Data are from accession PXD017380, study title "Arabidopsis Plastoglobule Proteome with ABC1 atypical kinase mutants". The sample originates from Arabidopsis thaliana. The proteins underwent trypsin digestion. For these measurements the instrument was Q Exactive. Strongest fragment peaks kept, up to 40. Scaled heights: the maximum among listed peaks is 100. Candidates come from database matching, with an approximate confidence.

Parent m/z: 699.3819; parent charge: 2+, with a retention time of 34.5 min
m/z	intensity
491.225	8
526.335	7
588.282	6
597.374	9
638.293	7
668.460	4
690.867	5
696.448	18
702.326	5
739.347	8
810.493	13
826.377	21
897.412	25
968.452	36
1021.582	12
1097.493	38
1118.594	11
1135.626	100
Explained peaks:
491.23	y5
526.34	b5
588.28	y6
597.37	b6
690.87	precursor-NH3++
696.45	b7
702.33	y8
810.49	b9
1021.58	b12
1118.59	b13-NH3
1135.63	b13
Proposed peptide: KIGQVAVGGPGGNPF (99%)
Formula: C63H100N18O18
Precursor mass error: +2.1 ppm
Explained intensity: 59%
Bonds covered: 7 of 14
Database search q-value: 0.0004
Cleavage: one end was not made by the enzyme
Residues whose order the peaks leave open: K1-V5, P14-F15